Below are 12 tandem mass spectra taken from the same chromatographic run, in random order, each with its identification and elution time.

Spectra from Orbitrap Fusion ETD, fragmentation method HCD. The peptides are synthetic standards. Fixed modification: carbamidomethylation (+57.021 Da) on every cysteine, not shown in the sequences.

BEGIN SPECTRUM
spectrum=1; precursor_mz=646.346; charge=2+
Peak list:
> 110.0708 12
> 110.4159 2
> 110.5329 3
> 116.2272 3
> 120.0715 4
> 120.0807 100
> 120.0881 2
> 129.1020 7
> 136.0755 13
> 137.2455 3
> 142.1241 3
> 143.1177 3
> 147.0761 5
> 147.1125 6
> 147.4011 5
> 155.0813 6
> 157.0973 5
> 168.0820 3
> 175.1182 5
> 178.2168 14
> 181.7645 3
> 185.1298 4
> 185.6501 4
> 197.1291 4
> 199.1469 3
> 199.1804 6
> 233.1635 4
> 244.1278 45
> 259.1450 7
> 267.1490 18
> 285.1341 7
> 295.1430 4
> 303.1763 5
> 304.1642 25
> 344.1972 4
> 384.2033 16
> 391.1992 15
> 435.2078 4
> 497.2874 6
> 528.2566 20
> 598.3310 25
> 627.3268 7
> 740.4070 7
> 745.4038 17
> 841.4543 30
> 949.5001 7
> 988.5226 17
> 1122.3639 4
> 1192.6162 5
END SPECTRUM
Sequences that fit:
1) VGFFTLVHFPQ | 99%
Fragment ions:
mz,ion
147.0761,y1
244.1278,y2
391.1992,y3
528.2566,y4
627.3268,y5
740.4070,y6
841.4543,y7
988.5226,y8
1192.6162,y10
157.0973,b2
304.1642,b3
129.1020,a2
267.1490,int(FF-CO)
285.1341,int(HF)
295.1430,int(FF)
384.2033,int(VHF)
497.2874,int(LVHF)
110.0708,imm H
120.0807,imm F
Retention time: 54.3 min

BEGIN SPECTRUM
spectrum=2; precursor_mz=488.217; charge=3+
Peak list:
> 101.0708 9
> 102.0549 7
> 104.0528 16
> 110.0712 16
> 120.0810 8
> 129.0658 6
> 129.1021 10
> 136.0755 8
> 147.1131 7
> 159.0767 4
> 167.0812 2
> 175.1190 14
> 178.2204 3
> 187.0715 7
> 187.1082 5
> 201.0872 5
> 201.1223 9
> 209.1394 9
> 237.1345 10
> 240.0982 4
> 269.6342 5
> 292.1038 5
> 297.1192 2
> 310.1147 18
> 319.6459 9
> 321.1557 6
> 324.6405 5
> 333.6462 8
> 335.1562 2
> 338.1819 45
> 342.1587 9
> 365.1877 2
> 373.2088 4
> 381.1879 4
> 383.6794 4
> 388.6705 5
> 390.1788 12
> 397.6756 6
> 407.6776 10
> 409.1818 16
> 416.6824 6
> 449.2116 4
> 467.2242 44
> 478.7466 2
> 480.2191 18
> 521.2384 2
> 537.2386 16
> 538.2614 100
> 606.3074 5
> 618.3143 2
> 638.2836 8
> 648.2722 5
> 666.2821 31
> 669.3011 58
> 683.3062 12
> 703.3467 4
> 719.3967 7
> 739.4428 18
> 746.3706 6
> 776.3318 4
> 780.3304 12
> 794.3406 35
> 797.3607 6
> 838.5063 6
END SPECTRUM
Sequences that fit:
1) GDHVAGEQMAEYR | 99%
Fragment ions:
mz,ion
175.1190,y1
338.1819,y2
467.2242,y3
538.2614,y4
269.6342,y4++
669.3011,y5
335.1562,y5++
797.3607,y6
310.1147,b3
409.1818,b4
480.2191,b5
537.2386,b6
666.2821,b7
333.6462,b7++
794.3406,b8
397.6756,b8++
321.1557,y2-NH3
449.2116,y3-H2O
521.2384,y4-NH3
780.3304,y6-NH3
390.1788,y6-H2O++
292.1038,b3-H2O
648.2722,b7-H2O
324.6405,b7-H2O++
776.3318,b8-H2O
388.6705,b8-H2O++
381.1879,a4
638.2836,a7
129.0658,int(AG)
159.0767,int(GE-CO)
187.0715,int(GE)
201.0872,int(AE)
209.1394,int(HV-CO)
237.1345,int(HV)
365.1877,int(HVAG)
101.0708,imm Q
102.0549,imm E
104.0528,imm M
110.0712,imm H
136.0755,imm Y
Retention time: 19.8 min

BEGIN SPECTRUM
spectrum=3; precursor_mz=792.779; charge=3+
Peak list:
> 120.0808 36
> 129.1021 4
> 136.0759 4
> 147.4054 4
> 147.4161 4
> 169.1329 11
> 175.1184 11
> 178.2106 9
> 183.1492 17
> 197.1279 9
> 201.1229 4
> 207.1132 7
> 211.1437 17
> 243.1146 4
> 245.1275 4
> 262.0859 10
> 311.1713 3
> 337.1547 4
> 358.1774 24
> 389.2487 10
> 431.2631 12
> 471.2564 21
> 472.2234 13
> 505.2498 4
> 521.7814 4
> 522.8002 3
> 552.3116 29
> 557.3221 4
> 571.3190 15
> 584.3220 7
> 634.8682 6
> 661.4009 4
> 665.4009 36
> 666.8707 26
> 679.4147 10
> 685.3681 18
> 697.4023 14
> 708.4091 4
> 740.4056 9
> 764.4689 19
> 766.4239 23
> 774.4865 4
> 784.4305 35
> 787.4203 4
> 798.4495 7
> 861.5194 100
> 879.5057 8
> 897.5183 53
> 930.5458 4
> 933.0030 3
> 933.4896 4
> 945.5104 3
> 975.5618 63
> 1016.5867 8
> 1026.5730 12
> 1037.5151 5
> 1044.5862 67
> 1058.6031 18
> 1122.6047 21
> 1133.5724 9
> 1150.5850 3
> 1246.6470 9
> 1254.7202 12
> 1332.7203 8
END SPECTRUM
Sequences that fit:
1) VSLFHTVIFPLM[Oxidation]NPVIYTLR | 99%
Fragment ions:
mz,ion
175.1184,y1
389.2487,y3
552.3116,y4
665.4009,y5
764.4689,y6
861.5194,y7
431.2631,y7++
975.5618,y8
1122.6047,y9
1332.7203,y11
666.8707,y11++
740.4056,y12++
584.3220,b5
685.3681,b6
784.4305,b7
897.5183,b8
1044.5862,b9
522.8002,b9++
571.3190,b10++
1254.7202,b11
1058.6031,y9-CH4SO
634.8682,y11-CH4SO++
708.4091,y12-CH4SO++
766.4239,b7-H2O
879.5057,b8-H2O
1026.5730,b9-H2O
1016.5867,a9
169.1329,int(PV-CO)
183.1492,int(PL-CO)
197.1279,int(PV)
201.1229,int(SL)
211.1437,int(PL)
245.1275,int(FP)
262.0859,int(M[Oxidation]N)
311.1713,int(NPV)
358.1774,int(PLM[Oxidation])
472.2234,int(PLM[Oxidation]N)
505.2498,int(FPLM[Oxidation])
120.0808,imm F
136.0759,imm Y
Retention time: 56.6 min

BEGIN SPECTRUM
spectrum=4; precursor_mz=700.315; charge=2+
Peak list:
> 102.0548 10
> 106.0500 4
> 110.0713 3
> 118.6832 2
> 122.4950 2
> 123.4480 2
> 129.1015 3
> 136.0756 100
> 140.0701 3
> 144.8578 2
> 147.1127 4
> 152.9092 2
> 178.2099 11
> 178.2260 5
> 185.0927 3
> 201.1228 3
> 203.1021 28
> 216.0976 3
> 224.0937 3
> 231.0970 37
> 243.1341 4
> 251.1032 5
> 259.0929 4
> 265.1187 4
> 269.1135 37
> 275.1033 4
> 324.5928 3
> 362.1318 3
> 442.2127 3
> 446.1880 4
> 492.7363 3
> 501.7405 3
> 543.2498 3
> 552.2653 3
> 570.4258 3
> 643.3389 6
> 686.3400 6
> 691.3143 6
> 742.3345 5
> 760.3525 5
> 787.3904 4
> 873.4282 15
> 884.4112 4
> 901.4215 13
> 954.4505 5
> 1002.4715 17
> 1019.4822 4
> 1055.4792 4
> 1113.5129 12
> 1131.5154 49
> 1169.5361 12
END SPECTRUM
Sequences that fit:
1) TENTGKEIEEYS | 99%
Fragment ions:
mz,ion
106.0500,y1
269.1135,y2
954.4505,y8
1055.4792,y9
1169.5361,y10
231.0970,b2
446.1880,b4
760.3525,b7
873.4282,b8
1002.4715,b9
501.7405,b9++
1131.5154,b10
251.1032,y2-H2O
742.3345,b7-H2O
492.7363,b9-H2O++
1113.5129,b10-H2O
203.1021,a2
691.3143,prec-H2O++
216.0976,int(NT)
243.1341,int(EI)
259.0929,int(EE)
102.0548,imm E
136.0756,imm Y
Retention time: 23.0 min

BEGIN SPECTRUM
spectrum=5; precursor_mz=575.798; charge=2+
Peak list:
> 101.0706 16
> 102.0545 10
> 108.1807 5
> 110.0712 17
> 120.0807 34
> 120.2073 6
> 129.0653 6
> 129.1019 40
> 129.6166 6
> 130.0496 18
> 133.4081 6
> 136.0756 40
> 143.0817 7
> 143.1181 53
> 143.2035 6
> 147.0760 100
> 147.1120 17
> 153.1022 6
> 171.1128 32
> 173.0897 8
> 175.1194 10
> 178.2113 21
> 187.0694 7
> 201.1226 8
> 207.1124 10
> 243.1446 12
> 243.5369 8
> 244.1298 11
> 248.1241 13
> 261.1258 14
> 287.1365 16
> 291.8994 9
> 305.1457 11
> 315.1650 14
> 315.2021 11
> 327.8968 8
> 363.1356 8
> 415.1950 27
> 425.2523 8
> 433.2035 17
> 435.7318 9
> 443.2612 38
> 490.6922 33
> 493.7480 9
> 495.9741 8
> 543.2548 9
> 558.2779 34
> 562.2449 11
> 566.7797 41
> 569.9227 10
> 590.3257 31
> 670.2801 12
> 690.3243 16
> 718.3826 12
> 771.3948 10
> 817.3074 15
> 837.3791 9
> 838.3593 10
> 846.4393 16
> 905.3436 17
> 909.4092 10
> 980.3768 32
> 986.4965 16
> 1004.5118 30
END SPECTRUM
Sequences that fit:
1) KNTVFQQGTQ | 99%
Fragment ions:
mz,ion
147.0760,y1
248.1241,y2
305.1457,y3
433.2035,y4
243.1446,b2
443.2612,b4
590.3257,b5
718.3826,b6
846.4393,b7
1004.5118,b9
129.0653,y1-H2O
130.0496,y1-NH3
287.1365,y3-H2O
415.1950,y4-H2O
543.2548,y5-H2O
690.3243,y6-H2O
425.2523,b4-H2O
986.4965,b9-H2O
493.7480,b9-H2O++
201.1226,int(TV)
315.1650,int(NTV)
101.0706,imm Q
120.0807,imm F
Retention time: 17.9 min

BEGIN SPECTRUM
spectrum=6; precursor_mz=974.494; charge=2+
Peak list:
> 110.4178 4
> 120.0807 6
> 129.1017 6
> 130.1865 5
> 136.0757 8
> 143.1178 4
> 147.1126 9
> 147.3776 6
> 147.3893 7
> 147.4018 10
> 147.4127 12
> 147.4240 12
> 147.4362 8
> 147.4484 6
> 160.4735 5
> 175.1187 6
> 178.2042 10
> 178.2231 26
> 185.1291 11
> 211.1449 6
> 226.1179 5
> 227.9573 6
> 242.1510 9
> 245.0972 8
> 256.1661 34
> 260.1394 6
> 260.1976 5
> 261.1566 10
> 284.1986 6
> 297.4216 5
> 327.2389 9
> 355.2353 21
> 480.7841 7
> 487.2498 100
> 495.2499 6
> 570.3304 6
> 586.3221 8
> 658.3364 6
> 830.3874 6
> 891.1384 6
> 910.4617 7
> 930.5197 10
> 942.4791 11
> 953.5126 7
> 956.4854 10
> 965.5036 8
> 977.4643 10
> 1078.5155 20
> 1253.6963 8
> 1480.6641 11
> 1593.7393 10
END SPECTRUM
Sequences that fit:
1) LAAVLECLTFEDVPENK | 99%
Fragment ions:
mz,ion
147.1126,y1
261.1566,y2
487.2498,y4
586.3221,y5
830.3874,y7
977.4643,y8
1078.5155,y9
1480.6641,y12
1593.7393,y13
185.1291,b2
256.1661,b3
355.2353,b4
129.1017,y1-H2O
953.5126,b9-H2O
327.2389,a4
965.5036,prec-H2O++
242.1510,int(AAV)
284.1986,int(AVL)
120.0807,imm F
Retention time: 47.2 min

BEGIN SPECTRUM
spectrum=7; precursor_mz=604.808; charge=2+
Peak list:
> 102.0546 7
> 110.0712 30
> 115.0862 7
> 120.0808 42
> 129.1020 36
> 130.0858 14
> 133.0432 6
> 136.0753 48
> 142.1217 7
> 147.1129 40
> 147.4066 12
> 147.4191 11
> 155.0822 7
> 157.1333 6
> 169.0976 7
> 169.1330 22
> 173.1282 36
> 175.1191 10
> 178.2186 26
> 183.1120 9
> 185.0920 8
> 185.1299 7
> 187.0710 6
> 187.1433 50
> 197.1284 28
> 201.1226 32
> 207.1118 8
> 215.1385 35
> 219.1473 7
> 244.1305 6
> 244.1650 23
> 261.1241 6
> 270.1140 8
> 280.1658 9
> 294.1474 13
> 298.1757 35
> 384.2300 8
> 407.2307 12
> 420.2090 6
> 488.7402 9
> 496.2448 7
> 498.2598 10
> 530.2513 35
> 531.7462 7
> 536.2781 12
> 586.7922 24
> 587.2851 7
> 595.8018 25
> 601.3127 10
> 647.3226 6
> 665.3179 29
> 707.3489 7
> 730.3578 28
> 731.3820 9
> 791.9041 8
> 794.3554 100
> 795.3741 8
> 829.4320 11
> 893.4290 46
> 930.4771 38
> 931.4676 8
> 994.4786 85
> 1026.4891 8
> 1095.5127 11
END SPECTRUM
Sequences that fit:
1) LTTVEEELM[Oxidation]K | 99%
Fragment ions:
mz,ion
147.1129,y1
294.1474,y2
407.2307,y3
536.2781,y4
665.3179,y5
794.3554,y6
893.4290,y7
994.4786,y8
1095.5127,y9
215.1385,b2
129.1020,y1-H2O
130.0858,y1-NH3
601.3127,y5-CH4SO
730.3578,y6-CH4SO
829.4320,y7-CH4SO
930.4771,y8-CH4SO
488.7402,y8-H2O++
197.1284,b2-H2O
298.1757,b3-H2O
187.1433,a2
595.8018,prec-H2O++
173.1282,int(TV-CO)
183.1120,int(TV-H2O)
201.1226,int(TV)
261.1241,int(LM[Oxidation])
102.0546,imm E
931.4676,y8-CH4SO isotope
Retention time: 29.2 min

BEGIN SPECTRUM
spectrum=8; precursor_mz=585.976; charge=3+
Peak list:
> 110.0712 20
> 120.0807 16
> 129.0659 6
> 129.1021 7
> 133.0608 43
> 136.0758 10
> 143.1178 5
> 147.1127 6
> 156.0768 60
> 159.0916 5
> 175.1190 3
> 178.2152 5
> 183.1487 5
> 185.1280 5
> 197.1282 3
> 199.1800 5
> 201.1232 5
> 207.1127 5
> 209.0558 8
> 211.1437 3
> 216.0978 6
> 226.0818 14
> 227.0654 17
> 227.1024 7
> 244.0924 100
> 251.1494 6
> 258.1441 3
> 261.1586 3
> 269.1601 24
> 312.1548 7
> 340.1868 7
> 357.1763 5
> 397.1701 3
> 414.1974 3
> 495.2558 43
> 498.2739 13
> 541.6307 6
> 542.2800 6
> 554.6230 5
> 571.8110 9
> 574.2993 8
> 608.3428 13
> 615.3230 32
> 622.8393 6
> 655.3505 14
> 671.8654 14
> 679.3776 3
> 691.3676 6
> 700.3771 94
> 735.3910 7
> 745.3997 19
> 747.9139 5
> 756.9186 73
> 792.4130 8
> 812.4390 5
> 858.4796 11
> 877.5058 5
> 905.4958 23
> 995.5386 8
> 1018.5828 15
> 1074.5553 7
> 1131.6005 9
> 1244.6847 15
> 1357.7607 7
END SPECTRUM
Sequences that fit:
1) DQLGLSFHLHLPELH | 99%
Fragment ions:
mz,ion
156.0768,y1
269.1601,y2
495.2558,y4
608.3428,y5
745.3997,y6
858.4796,y7
995.5386,y8
498.2739,y8++
571.8110,y9++
615.3230,y10++
671.8654,y11++
700.3771,y12++
756.9186,y13++
244.0924,b2
357.1763,b3
414.1974,b4
251.1494,y2-H2O
691.3676,y12-H2O++
747.9139,y13-H2O++
812.4390,y14-NH3++
226.0818,b2-H2O
227.0654,b2-NH3
397.1701,b4-NH3
792.4130,b14-NH3++
216.0978,a2
183.1487,int(LP-CO)
201.1232,int(LS)
211.1437,int(LP)
227.1024,int(PE)
258.1441,int(GLS)
340.1868,int(LPE)
110.0712,imm H
120.0807,imm F
Retention time: 46.7 min

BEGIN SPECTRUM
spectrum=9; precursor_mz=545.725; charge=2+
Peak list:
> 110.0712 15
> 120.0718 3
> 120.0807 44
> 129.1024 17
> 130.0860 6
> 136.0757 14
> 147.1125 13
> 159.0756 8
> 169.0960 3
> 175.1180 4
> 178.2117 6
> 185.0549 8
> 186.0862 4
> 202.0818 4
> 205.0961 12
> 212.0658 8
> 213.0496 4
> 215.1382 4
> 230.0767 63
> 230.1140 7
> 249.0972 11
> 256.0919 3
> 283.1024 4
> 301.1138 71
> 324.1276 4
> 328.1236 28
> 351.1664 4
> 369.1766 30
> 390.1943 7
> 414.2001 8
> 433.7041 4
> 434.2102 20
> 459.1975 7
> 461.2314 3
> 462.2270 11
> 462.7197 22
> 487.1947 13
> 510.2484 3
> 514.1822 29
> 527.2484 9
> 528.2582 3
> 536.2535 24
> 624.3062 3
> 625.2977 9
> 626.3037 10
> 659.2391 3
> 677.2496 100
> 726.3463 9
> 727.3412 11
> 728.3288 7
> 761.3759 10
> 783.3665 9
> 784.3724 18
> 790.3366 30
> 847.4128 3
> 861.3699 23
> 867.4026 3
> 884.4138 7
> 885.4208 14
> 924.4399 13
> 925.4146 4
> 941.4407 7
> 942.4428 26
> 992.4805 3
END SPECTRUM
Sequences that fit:
1) DNAIYGEHGD | 99%
Fragment ions:
mz,ion
328.1236,y3
514.1822,y5
677.2496,y6
790.3366,y7
861.3699,y8
230.0767,b2
301.1138,b3
414.2001,b4
659.2391,y6-H2O
212.0658,b2-H2O
213.0496,b2-NH3
283.1024,b3-H2O
202.0818,a2
186.0862,int(NA)
324.1276,int(GEH)
462.2270,int(NAIY)
487.1947,int(YGEH)
110.0712,imm H
136.0757,imm Y
Retention time: 18.8 min

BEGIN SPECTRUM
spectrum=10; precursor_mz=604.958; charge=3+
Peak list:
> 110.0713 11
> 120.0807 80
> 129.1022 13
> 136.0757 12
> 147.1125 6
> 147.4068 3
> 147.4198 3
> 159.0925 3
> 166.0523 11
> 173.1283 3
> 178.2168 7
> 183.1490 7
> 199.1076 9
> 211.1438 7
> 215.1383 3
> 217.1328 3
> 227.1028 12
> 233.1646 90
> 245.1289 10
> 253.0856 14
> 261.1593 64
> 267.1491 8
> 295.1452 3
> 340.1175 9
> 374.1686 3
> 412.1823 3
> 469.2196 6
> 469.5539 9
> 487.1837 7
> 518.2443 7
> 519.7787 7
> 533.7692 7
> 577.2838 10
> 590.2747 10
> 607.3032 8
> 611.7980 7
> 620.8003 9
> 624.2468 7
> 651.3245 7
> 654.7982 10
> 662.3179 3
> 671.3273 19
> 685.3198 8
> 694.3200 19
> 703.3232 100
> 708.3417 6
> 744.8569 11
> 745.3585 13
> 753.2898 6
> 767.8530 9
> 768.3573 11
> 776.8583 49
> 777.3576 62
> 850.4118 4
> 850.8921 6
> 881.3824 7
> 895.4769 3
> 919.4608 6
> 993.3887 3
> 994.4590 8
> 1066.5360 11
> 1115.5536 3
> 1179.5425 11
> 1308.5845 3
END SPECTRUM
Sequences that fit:
1) LFFPEGGALKEHFSSM[Oxidation] | 99%
Fragment ions:
mz,ion
166.0523,y1
253.0856,y2
340.1175,y3
487.1837,y4
624.2468,y5
753.2898,y6
881.3824,y7
994.4590,y8
1179.5425,y11
590.2747,y11++
1308.5845,y12
654.7982,y12++
703.3232,y13++
469.2196,y13+++
776.8583,y14++
518.2443,y14+++
261.1593,b2
1115.5536,y11-CH4SO
671.3273,y13-CH4SO++
694.3200,y13-H2O++
744.8569,y14-CH4SO++
767.8530,y14-H2O++
233.1646,a2
199.1076,int(PE-CO)
217.1328,int(FP-CO)
227.1028,int(PE)
245.1289,int(FP)
267.1491,int(FF-CO)
295.1452,int(FF)
374.1686,int(FPE)
412.1823,int(PEGGA)
110.0713,imm H
120.0807,imm F
469.5539,y13+++ isotope
745.3585,y14-CH4SO++ isotope
768.3573,y14-H2O++ isotope
777.3576,y14++ isotope
Retention time: 39.5 min

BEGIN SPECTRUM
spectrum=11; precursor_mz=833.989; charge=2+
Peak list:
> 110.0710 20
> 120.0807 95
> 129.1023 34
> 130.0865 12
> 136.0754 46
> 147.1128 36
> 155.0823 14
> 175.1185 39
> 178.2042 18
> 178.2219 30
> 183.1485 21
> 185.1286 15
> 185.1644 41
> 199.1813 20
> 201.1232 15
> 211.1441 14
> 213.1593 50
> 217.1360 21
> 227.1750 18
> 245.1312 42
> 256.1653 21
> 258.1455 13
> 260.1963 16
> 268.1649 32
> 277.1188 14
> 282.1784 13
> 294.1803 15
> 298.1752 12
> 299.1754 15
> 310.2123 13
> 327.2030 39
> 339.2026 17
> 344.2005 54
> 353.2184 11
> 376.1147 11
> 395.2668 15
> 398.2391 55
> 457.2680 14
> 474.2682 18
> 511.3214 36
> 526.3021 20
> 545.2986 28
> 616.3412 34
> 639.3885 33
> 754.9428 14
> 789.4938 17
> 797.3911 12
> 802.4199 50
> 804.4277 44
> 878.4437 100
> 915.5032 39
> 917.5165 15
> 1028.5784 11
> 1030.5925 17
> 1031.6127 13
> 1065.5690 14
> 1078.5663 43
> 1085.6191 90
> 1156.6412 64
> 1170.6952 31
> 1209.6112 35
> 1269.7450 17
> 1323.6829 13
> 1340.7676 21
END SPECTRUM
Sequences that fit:
1) ALAAALAGILWAAGAAQK | 99%
Fragment ions:
mz,ion
147.1128,y1
474.2682,y5
545.2986,y6
616.3412,y7
802.4199,y8
915.5032,y9
1028.5784,y10
1085.6191,y11
1156.6412,y12
1340.7676,y14
185.1286,b2
256.1653,b3
327.2030,b4
398.2391,b5
511.3214,b6
639.3885,b8
129.1023,y1-H2O
130.0865,y1-NH3
258.1455,y2-NH3
Retention time: 59.2 min

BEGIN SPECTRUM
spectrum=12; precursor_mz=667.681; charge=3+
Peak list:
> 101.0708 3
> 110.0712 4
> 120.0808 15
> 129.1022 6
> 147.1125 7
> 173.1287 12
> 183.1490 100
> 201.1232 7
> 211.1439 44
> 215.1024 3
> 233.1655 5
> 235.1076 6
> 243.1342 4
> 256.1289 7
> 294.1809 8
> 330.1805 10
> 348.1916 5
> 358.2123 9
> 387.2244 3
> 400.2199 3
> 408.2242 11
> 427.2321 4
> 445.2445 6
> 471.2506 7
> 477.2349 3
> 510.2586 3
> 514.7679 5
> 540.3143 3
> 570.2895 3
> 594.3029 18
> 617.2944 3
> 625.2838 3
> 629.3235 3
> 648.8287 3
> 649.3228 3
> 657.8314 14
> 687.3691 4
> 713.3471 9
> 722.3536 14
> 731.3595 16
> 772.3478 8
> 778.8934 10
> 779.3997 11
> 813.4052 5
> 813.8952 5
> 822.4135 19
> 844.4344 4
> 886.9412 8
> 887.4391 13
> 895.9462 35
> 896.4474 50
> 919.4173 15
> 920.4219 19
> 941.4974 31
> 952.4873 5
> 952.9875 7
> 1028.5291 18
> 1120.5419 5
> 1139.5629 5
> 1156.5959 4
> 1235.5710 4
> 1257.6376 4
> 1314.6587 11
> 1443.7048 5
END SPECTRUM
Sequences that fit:
1) PIFSLEGTQSPLHWNFK | 99%
Fragment ions:
mz,ion
147.1125,y1
294.1809,y2
408.2242,y3
594.3029,y4
731.3595,y5
941.4974,y7
471.2506,y7++
1028.5291,y8
514.7679,y8++
1156.5959,y9
1257.6376,y10
629.3235,y10++
1314.6587,y11
657.8314,y11++
1443.7048,y12
722.3536,y12++
778.8934,y13++
822.4135,y14++
895.9462,y15++
952.4873,y16++
211.1439,b2
358.2123,b3
445.2445,b4
687.3691,b6
129.1022,y1-H2O
570.2895,y9-NH3++
648.8287,y11-H2O++
649.3228,y11-NH3++
713.3471,y12-H2O++
813.4052,y14-H2O++
813.8952,y14-NH3++
886.9412,y15-H2O++
887.4391,y15-NH3++
427.2321,b4-H2O
540.3143,b5-H2O
1139.5629,b11-H2O
183.1490,a2
173.1287,int(SL-CO)
201.1232,int(SL)
235.1076,int(FS)
243.1342,int(LE)
330.1805,int(IFS-H2O)
348.1916,int(IFS)
477.2349,int(FSLE)
101.0708,imm Q
110.0712,imm H
120.0808,imm F
779.3997,y13++ isotope
896.4474,y15++ isotope
952.9875,y16++ isotope
Retention time: 47.5 min